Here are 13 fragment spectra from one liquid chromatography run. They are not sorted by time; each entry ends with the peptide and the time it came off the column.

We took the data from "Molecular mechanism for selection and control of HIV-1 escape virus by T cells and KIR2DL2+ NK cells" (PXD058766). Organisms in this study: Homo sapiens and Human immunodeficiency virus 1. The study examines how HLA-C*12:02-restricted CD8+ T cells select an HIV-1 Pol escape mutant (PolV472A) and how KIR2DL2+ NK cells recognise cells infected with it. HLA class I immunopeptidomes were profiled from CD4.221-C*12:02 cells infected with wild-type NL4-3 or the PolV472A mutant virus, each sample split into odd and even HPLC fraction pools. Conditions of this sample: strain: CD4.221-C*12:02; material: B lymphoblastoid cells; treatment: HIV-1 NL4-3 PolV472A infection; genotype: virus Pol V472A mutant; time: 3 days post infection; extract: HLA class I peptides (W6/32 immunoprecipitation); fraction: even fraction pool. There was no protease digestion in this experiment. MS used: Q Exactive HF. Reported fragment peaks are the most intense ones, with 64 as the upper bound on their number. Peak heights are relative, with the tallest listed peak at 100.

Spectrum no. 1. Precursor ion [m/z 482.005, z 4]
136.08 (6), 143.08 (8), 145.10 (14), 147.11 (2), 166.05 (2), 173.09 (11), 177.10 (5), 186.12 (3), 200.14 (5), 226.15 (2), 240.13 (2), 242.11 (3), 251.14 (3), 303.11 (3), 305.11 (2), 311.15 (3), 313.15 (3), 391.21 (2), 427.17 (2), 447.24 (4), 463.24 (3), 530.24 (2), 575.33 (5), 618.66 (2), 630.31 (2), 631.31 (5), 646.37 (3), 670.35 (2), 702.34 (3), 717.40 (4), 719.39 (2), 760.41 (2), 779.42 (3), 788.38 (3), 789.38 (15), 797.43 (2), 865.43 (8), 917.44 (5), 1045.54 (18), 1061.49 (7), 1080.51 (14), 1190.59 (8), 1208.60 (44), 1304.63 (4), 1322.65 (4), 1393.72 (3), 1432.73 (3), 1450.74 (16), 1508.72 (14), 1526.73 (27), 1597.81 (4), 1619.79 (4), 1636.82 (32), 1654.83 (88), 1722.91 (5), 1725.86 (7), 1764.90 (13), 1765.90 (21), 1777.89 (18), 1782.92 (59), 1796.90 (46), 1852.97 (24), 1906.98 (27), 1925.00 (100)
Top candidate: AAKGFGGKYGVERDRADK [almost certain, 99%]
What each peak is:
| m/z | ion |
|---|---|
| 147.11 | y(1) +K |
| 760.41 | y(6) |
| 1045.54 | y(9) +GVE |
| 1208.60 | y(10) +Y |
| 1393.72 | y(12) +GK |
| 1450.74 | y(13) +G |
| 1597.81 | y(14) +F |
| 1654.83 | y(15) +G |
| 1782.92 | y(16) +K |
| 618.66 | y(17)^3 +A |
| 143.08 | b(2) +AA |
| 717.40 | b(8) |
| 1190.59 | y(10)-H2O |
| 1432.73 | y(13)-H2O |
| 1636.82 | y(15)-H2O |
| 1764.90 | y(16)-H2O |
| 1765.90 | y(16)-NH3 |
| 1925.00 | precursor |
| 186.12 | internal KG |
| 200.14 | internal AK |
| 136.08 | immonium Y |
RT (min): 27.7

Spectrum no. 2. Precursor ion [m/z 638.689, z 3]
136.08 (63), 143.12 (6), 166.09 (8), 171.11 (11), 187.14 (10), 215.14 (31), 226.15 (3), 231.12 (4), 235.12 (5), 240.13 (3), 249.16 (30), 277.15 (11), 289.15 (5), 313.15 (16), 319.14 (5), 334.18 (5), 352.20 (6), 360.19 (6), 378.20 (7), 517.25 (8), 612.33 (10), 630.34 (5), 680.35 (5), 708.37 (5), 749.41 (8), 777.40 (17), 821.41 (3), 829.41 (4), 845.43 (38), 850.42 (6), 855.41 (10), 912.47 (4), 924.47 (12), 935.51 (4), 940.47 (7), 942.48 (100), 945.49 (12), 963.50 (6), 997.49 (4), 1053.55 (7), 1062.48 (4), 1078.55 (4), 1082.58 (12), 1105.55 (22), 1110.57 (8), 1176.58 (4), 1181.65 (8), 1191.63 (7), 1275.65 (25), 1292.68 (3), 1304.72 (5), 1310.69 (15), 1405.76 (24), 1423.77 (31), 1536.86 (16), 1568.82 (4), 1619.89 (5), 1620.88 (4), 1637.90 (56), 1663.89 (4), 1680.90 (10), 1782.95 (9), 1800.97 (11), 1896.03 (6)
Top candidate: LYTLIEKTMQNVKHPV [almost certain, 99%]
What each peak is:
| m/z | ion |
|---|---|
| 215.14 | y(2) +PV |
| 352.20 | y(3) +H |
| 1053.55 | y(9) |
| 1181.65 | y(10) +K |
| 1310.69 | y(11) +E |
| 1423.77 | y(12) +I |
| 1536.86 | y(13) +L |
| 1637.90 | y(14) +T |
| 1800.97 | y(15) +Y |
| 277.15 | b(2) +LY |
| 378.20 | b(3) +T |
| 1292.68 | y(11)-H2O |
| 1405.76 | y(12)-H2O |
| 1619.89 | y(14)-H2O |
| 1620.88 | y(14)-NH3 |
| 1782.95 | y(15)-H2O |
| 360.19 | b(3)-H2O |
| 249.16 | a(2) |
| 235.12 | internal HP |
| 136.08 | immonium Y |
RT (min): 53.3

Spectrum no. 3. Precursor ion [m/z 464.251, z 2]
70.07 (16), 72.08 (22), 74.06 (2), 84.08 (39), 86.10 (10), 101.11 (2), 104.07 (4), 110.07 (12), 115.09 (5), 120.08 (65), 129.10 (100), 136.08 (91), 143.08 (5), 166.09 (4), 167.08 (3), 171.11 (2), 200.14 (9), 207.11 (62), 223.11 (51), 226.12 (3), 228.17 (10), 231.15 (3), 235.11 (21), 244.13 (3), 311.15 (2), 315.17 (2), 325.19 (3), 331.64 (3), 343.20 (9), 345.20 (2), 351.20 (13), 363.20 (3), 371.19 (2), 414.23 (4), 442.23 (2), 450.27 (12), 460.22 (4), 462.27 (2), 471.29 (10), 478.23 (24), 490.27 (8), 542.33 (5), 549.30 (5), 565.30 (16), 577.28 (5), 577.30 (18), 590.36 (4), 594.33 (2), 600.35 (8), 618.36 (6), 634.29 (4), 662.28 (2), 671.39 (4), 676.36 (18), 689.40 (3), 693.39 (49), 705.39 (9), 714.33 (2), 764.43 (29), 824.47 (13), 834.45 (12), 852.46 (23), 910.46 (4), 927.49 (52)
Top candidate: YAKDVKFG [almost certain, 99%]
What each peak is:
| m/z | ion |
|---|---|
| 223.11 | y(2) +FG |
| 351.20 | y(3) +K |
| 450.27 | y(4) +V |
| 565.30 | y(5) +D |
| 693.39 | y(6) +K |
| 764.43 | y(7) +A |
| 235.11 | b(2) +YA |
| 363.20 | b(3) +K |
| 478.23 | b(4) +D |
| 577.30 | b(5) +V |
| 705.39 | b(6) +K |
| 852.46 | b(7) +F |
| 676.36 | y(6)-NH3 |
| 460.22 | b(4)-H2O |
| 834.45 | b(7)-H2O |
| 207.11 | a(2) |
| 549.30 | a(5) |
| 824.47 | a(7) |
| 927.49 | precursor |
| 200.14 | internal AK |
| 228.17 | internal VK |
| 244.13 | internal KD |
| 315.17 | internal AKD |
| 343.20 | internal KDV |
| 414.23 | internal AKDV |
| 471.29 | internal KDVK |
| 490.27 | internal DVKF |
| 72.08 | immonium V |
| 84.08 | immonium K-NH3 |
| 101.11 | immonium K |
| 120.08 | immonium F |
| 136.08 | immonium Y |
RT (min): 32.4

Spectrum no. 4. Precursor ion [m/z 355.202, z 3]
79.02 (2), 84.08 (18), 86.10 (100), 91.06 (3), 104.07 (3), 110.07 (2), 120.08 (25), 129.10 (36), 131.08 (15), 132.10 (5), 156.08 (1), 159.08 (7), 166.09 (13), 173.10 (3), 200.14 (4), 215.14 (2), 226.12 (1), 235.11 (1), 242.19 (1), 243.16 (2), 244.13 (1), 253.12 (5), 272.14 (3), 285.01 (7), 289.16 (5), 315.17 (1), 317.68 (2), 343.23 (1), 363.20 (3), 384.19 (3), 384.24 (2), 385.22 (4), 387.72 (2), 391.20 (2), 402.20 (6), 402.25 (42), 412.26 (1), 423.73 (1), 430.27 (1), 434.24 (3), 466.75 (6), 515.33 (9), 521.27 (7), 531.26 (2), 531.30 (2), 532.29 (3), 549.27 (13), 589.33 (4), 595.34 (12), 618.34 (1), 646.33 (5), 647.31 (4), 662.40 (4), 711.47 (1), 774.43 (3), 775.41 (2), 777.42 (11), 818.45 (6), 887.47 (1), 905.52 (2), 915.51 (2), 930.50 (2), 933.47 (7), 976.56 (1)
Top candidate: SAKDFIRNL [almost certain, 99%]
What each peak is:
| m/z | ion |
|---|---|
| 132.10 | y(1) +L |
| 402.25 | y(3) +RN |
| 515.33 | y(4) +I |
| 662.40 | y(5) +F |
| 777.42 | y(6) +D |
| 905.52 | y(7) +K |
| 976.56 | y(8) +A |
| 159.08 | b(2) +SA |
| 402.20 | b(4) +KD |
| 549.27 | b(5) +F |
| 818.45 | b(7) +IR |
| 466.75 | b(8)^2 +N |
| 384.24 | y(3)-H2O |
| 385.22 | y(3)-NH3 |
| 384.19 | b(4)-H2O |
| 531.26 | b(5)-H2O |
| 131.08 | a(2) |
| 521.27 | a(5) |
| 200.14 | internal AK |
| 244.13 | internal KD |
| 315.17 | internal AKD |
| 391.20 | internal KDF |
| 531.30 | internal FIRN |
| 532.29 | internal DFIR |
| 84.08 | immonium K-NH3 |
| 86.10 | immonium L/I |
| 120.08 | immonium F |
RT (min): 47.5

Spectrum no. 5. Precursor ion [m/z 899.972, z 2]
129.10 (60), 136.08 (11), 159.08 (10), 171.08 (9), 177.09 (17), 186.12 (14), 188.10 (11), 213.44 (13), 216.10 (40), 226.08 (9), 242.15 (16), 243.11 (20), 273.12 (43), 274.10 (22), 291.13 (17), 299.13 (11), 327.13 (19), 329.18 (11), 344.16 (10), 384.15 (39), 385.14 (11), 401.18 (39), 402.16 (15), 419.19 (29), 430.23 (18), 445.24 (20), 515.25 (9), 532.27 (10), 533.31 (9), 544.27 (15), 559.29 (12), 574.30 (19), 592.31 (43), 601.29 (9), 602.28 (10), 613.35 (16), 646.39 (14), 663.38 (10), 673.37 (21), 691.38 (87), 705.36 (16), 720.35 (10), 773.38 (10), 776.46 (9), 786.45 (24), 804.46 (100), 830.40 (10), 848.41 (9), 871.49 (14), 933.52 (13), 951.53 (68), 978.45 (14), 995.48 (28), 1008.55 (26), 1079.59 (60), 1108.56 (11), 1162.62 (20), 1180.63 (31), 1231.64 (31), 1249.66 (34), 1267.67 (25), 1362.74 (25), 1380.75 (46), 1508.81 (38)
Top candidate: GTTGKFVIFGATSLQNTG [almost certain, 99%]
What each peak is:
| m/z | ion |
|---|---|
| 177.09 | y(2) +TG |
| 291.13 | y(3) +N |
| 419.19 | y(4) +Q |
| 532.27 | y(5) +L |
| 720.35 | y(7) +TS |
| 848.41 | y(9) +GA |
| 995.48 | y(10) +F |
| 1108.56 | y(11) +I |
| 159.08 | b(2) +GT |
| 445.24 | b(5) +TGK |
| 592.31 | b(6) +F |
| 691.38 | b(7) +V |
| 804.46 | b(8) +I |
| 951.53 | b(9) +F |
| 1008.55 | b(10) +G |
| 1079.59 | b(11) +A |
| 1180.63 | b(12) +T |
| 1267.67 | b(13) +S |
| 1380.75 | b(14) +L |
| 1508.81 | b(15) +Q |
| 273.12 | y(3)-H2O |
| 274.10 | y(3)-NH3 |
| 401.18 | y(4)-H2O |
| 402.16 | y(4)-NH3 |
| 515.25 | y(5)-NH3 |
| 601.29 | y(6)-H2O |
| 602.28 | y(6)-NH3 |
| 773.38 | y(8)-H2O |
| 830.40 | y(9)-H2O |
| 978.45 | y(10)-NH3 |
| 299.13 | b(4)-H2O |
| 574.30 | b(6)-H2O |
| 673.37 | b(7)-H2O |
| 786.45 | b(8)-H2O |
| 933.52 | b(9)-H2O |
| 1162.62 | b(12)-H2O |
| 1249.66 | b(13)-H2O |
| 1362.74 | b(14)-H2O |
| 663.38 | a(7) |
| 776.46 | a(8) |
| 186.12 | internal GK |
| 188.10 | internal NT-CO |
| 216.10 | internal NT |
| 242.15 | internal LQ |
| 243.11 | internal QN |
| 329.18 | internal SLQ |
| 344.16 | internal QNT |
| 430.23 | internal TSLQ |
RT (min): 63.9

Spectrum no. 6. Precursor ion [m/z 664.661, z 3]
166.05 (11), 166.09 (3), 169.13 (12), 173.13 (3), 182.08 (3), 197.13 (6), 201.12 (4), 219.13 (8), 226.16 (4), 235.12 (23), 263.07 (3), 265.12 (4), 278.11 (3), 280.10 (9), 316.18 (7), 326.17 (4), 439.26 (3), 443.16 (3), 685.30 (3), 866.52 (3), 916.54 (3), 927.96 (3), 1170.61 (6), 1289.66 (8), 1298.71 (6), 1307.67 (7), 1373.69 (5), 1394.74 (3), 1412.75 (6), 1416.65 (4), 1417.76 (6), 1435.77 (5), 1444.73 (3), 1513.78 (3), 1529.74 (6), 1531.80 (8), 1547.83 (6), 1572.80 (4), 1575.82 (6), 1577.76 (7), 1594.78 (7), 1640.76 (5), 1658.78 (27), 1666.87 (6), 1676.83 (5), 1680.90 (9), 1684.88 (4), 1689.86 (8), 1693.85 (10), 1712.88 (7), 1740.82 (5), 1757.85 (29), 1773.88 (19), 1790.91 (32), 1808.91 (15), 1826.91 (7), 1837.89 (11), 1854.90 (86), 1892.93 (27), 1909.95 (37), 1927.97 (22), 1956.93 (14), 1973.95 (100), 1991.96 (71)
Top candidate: HPVELLARDFEKNYNM(+15.99) [almost certain, 99%]
What each peak is:
| m/z | ion |
|---|---|
| 166.05 | y(1) +M(+15.99) |
| 280.10 | y(2) +N |
| 443.16 | y(3) +Y |
| 685.30 | y(5) +KN |
| 1416.65 | y(11) |
| 1529.74 | y(12) +L |
| 1658.78 | y(13) +E |
| 1757.85 | y(14) +V |
| 1854.90 | y(15) +P |
| 927.96 | y(15)^2 |
| 235.12 | b(2) +HP |
| 916.54 | b(8) |
| 1307.67 | b(11) +DFE |
| 1435.77 | b(12) +K |
| 1712.88 | b(14) +NY |
| 1826.91 | b(15) +N |
| 263.07 | y(2)-NH3 |
| 1594.78 | y(13)-CH4SO |
| 1640.76 | y(13)-H2O |
| 1693.85 | y(14)-CH4SO |
| 1740.82 | y(14)-NH3 |
| 1790.91 | y(15)-CH4SO |
| 1837.89 | y(15)-NH3 |
| 316.18 | b(3)-H2O |
| 1289.66 | b(11)-H2O |
| 1417.76 | b(12)-H2O |
| 1531.80 | b(13)-H2O |
| 1808.91 | b(15)-H2O |
| 1684.88 | a(14) |
| 1991.96 | precursor |
| 326.17 | internal PVE |
| 439.26 | internal PVEL |
RT (min): 50.9

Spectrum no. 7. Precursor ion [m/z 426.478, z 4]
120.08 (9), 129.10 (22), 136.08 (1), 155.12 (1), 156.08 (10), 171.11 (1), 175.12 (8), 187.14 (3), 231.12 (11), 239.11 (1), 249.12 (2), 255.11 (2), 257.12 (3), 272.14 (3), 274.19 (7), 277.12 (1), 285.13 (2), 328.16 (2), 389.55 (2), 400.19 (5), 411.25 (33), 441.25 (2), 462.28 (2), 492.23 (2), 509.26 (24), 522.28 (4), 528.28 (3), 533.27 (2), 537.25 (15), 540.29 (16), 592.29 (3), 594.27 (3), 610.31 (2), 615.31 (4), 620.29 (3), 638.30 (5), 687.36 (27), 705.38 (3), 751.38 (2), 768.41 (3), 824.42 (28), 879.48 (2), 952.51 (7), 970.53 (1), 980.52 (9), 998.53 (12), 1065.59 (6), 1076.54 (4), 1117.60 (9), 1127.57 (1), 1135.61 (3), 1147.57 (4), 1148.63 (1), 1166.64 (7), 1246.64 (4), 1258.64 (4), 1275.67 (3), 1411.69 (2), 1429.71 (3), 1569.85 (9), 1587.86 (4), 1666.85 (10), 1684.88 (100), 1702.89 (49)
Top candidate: DRQHTLKHFEHVR [almost certain, 99%]
What each peak is:
| m/z | ion |
|---|---|
| 175.12 | y(1) +R |
| 274.19 | y(2) +V |
| 411.25 | y(3) +H |
| 540.29 | y(4) +E |
| 687.36 | y(5) +F |
| 824.42 | y(6) +H |
| 952.51 | y(7) +K |
| 1065.59 | y(8) +L |
| 1166.64 | y(9) +T |
| 389.55 | y(9)^3 |
| 1587.86 | y(12) +RQH |
| 272.14 | b(2) +DR |
| 400.19 | b(3) +Q |
| 537.25 | b(4) +H |
| 638.30 | b(5) +T |
| 751.38 | b(6) +L |
| 879.48 | b(7) +K |
| 1429.71 | b(11) |
| 522.28 | y(4)-H2O |
| 1148.63 | y(9)-H2O |
| 1569.85 | y(12)-H2O |
| 255.11 | b(2)-NH3 |
| 620.29 | b(5)-H2O |
| 998.53 | b(8)-H2O |
| 1411.69 | b(11)-H2O |
| 509.26 | a(4) |
| 610.31 | a(5) |
| 1702.89 | precursor |
| 239.11 | internal HT |
| 249.12 | internal FE-CO |
| 277.12 | internal FE |
| 285.13 | internal HF |
| 120.08 | immonium F |
Probably mixed in: KAFGEKSSLATH/3 at m/z 425.90, with y(1) 156.08, y(2) 257.12, y(3) 328.16, y(4) 441.25, y(5) 528.28, b(5) 533.27, y(6) 615.31, y(10) 1076.54, y(11) 1147.57
RT (min): 27.8

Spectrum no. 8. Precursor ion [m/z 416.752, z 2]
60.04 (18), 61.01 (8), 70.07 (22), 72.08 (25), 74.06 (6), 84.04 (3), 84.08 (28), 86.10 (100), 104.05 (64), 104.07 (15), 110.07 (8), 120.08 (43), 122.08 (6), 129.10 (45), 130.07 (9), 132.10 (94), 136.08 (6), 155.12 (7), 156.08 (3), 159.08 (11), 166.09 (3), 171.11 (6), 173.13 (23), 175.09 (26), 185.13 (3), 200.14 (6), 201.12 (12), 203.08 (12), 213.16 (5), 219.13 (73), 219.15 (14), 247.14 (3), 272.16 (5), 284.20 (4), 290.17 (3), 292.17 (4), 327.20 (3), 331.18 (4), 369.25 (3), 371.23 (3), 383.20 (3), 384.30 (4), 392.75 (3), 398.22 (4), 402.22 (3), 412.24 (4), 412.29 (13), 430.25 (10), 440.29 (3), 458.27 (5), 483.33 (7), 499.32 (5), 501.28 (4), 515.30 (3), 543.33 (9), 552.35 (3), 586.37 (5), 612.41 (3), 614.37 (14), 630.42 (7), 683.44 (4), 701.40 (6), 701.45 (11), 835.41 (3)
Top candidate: MAKVLASL [almost certain, 99%]
What each peak is:
| m/z | ion |
|---|---|
| 132.10 | y(1) +L |
| 219.13 | y(2) +S |
| 290.17 | y(3) +A |
| 630.42 | y(6) +KVL |
| 701.45 | y(7) +A |
| 203.08 | b(2) +MA |
| 331.18 | b(3) +K |
| 430.25 | b(4) +V |
| 543.33 | b(5) +L |
| 614.37 | b(6) +A |
| 701.40 | b(7) +S |
| 201.12 | y(2)-H2O |
| 272.16 | y(3)-H2O |
| 612.41 | y(6)-H2O |
| 683.44 | y(7)-H2O |
| 412.24 | b(4)-H2O |
| 175.09 | a(2) |
| 586.37 | a(6) |
| 159.08 | internal AS |
| 185.13 | internal LA |
| 200.14 | internal AK |
| 213.16 | internal VL |
| 284.20 | internal VLA |
| 371.23 | internal VLAS |
| 412.29 | internal AKVL |
| 60.04 | immonium S |
| 72.08 | immonium V |
| 84.08 | immonium K-NH3 |
| 86.10 | immonium L/I |
| 104.05 | immonium M |
RT (min): 49.5

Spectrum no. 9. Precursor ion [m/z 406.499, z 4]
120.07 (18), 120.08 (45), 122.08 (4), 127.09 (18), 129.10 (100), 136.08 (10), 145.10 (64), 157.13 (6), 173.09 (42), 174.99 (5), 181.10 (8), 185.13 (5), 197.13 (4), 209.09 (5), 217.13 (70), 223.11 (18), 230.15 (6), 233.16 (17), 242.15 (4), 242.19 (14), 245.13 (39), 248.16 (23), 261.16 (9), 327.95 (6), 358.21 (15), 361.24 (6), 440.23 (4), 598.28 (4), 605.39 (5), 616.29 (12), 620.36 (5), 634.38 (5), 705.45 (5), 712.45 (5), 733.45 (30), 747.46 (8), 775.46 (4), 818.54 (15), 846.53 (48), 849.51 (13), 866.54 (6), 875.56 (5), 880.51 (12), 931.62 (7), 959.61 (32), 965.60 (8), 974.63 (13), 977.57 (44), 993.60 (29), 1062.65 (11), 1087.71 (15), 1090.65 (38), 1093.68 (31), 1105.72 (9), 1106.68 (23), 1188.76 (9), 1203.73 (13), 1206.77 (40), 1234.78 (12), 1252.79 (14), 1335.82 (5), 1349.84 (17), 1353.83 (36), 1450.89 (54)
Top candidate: ATPFLVVRHQLLKT [almost certain, 99%]
What each peak is:
| m/z | ion |
|---|---|
| 120.07 | y(1) +T |
| 248.16 | y(2) +K |
| 361.24 | y(3) +L |
| 1093.68 | y(9) |
| 1206.77 | y(10) +L |
| 1353.83 | y(11) +F |
| 1450.89 | y(12) +P |
| 173.09 | b(2) +AT |
| 230.15 | y(2)-H2O |
| 1188.76 | y(10)-H2O |
| 1335.82 | y(11)-H2O |
| 145.10 | a(2) |
| 242.15 | a(3) |
| 358.21 | internal PFL |
| 712.45 | internal PFLVVR |
| 120.08 | immonium F |
RT (min): 49.4

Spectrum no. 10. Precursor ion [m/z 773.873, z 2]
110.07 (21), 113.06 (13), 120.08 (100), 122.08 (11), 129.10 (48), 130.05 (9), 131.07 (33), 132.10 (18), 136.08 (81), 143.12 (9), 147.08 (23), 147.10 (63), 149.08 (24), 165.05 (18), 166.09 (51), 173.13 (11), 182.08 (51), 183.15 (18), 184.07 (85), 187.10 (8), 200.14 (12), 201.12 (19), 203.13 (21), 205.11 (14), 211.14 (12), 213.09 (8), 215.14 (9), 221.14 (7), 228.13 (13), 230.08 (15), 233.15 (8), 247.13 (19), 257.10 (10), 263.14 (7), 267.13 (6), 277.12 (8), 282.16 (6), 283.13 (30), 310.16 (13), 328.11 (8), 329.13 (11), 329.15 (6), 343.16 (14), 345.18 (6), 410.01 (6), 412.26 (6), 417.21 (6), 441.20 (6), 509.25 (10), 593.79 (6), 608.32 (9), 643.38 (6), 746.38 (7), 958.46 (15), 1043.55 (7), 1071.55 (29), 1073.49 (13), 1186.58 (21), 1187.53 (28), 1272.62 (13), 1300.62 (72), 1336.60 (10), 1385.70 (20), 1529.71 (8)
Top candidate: LPDDVRDFIDNLD [almost certain, 99%]
What each peak is:
| m/z | ion |
|---|---|
| 247.13 | y(2) +LD |
| 1336.60 | y(11) |
| 211.14 | b(2) +LP |
| 441.20 | b(4) +DD |
| 958.46 | b(8) |
| 1071.55 | b(9) +I |
| 1186.58 | b(10) +D |
| 593.79 | b(10)^2 |
| 1300.62 | b(11) +N |
| 343.16 | y(3)-H2O |
| 183.15 | a(2) |
| 1043.55 | a(9) |
| 1272.62 | a(11) |
| 328.11 | internal PDD |
| 120.08 | immonium F |
RT (min): 78.7

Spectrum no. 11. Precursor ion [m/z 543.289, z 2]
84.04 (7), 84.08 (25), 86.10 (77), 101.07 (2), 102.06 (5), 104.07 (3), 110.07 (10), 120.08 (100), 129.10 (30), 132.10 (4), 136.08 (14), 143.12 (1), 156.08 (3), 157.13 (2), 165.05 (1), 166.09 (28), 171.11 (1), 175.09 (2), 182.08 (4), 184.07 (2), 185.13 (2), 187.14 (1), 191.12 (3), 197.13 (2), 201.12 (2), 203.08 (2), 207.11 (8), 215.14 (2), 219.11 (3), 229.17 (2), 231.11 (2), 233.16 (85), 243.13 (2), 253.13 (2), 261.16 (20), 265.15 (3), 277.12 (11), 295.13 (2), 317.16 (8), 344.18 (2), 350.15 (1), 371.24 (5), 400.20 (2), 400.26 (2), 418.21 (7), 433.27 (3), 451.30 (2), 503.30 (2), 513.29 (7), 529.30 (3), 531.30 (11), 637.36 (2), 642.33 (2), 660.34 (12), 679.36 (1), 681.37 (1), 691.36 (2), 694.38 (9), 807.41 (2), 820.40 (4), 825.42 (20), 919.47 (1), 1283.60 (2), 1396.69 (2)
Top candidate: FIMGKTIEF [almost certain, 99%]
What each peak is:
| m/z | ion |
|---|---|
| 166.09 | y(1) +F |
| 295.13 | y(2) +E |
| 637.36 | y(5) +KTI |
| 694.38 | y(6) +G |
| 825.42 | y(7) +M |
| 261.16 | b(2) +FI |
| 277.12 | y(2)-H2O |
| 807.41 | y(7)-H2O |
| 233.16 | a(2) |
| 187.14 | internal TI-CO |
| 197.13 | internal TI-H2O |
| 215.14 | internal TI |
| 243.13 | internal IE |
| 317.16 | internal MGK |
| 344.18 | internal TIE |
| 400.26 | internal GKTI |
| 418.21 | internal MGKT |
| 84.04 | immonium E-H2O |
| 84.08 | immonium K-NH3 |
| 86.10 | immonium L/I |
| 102.06 | immonium E |
| 120.08 | immonium F |
RT (min): 64.0

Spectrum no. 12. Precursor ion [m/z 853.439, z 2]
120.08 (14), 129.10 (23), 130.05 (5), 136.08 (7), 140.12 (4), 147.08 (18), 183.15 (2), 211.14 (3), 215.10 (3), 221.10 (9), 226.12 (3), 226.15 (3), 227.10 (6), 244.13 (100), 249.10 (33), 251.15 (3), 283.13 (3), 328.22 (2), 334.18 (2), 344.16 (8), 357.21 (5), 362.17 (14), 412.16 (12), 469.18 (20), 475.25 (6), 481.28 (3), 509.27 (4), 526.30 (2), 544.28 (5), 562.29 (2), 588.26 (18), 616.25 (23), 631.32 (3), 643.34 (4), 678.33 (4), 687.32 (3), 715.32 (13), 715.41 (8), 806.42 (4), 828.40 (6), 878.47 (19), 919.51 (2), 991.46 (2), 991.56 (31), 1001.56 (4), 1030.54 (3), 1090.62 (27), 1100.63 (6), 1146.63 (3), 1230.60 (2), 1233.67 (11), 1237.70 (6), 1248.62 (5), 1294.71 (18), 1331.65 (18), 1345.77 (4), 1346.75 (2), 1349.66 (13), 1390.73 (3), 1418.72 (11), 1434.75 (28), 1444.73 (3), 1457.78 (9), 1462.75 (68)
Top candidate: (-17.03)-QHYGFVLYRTTLPQ [almost certain, 99%]
What each peak is:
| m/z | ion |
|---|---|
| 147.08 | y(1) +Q |
| 244.13 | y(2) +P |
| 357.21 | y(3) +L |
| 715.41 | y(6) +RTT |
| 878.47 | y(7) +Y |
| 991.56 | y(8) +L |
| 1090.62 | y(9) +V |
| 1237.70 | y(10) +F |
| 1294.71 | y(11) +G |
| 1457.78 | y(12) +Y |
| 249.10 | b(2) +(-17.03)-QH |
| 412.16 | b(3) +Y |
| 469.18 | b(4) +G |
| 616.25 | b(5) +F |
| 715.32 | b(6) +V |
| 828.40 | b(7) +L |
| 991.46 | b(8) +Y |
| 1248.62 | b(10) +RT |
| 1349.66 | b(11) +T |
| 1462.75 | b(12) +L |
| 130.05 | y(1)-NH3 |
| 226.12 | y(2)-H2O |
| 227.10 | y(2)-NH3 |
| 1230.60 | b(10)-H2O |
| 1331.65 | b(11)-H2O |
| 1444.73 | b(12)-H2O |
| 221.10 | a(2) |
| 588.26 | a(5) |
| 687.32 | a(6) |
| 1434.75 | a(12) |
| 183.15 | internal LP-CO |
| 211.14 | internal LP |
| 120.08 | immonium F |
| 136.08 | immonium Y |
RT (min): 66.5

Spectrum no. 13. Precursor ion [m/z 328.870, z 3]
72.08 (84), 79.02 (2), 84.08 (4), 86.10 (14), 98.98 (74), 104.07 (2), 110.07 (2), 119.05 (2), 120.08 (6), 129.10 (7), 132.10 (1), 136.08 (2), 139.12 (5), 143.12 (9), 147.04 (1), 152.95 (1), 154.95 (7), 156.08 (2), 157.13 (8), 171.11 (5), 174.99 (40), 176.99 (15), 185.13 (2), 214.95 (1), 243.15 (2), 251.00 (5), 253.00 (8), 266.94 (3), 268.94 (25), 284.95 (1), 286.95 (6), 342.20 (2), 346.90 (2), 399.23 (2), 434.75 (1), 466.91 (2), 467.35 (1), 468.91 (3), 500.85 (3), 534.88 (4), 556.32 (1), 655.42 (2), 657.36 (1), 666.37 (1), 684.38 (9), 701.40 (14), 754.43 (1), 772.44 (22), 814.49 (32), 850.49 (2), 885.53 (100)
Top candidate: VAIGRREAL [highly likely, 95%]
What each peak is:
| m/z | ion |
|---|---|
| 132.10 | y(1) +L |
| 701.40 | y(6) |
| 814.49 | y(7) +I |
| 885.53 | y(8) +A |
| 171.11 | b(2) +VA |
| 185.13 | y(2)-H2O |
| 684.38 | y(6)-NH3 |
| 342.20 | y(6)-H2O^2 |
| 399.23 | y(7)-NH3^2 |
| 434.75 | y(8)-NH3^2 |
| 143.12 | a(2) |
| 72.08 | immonium V |
| 86.10 | immonium L/I |
RT (min): 33.8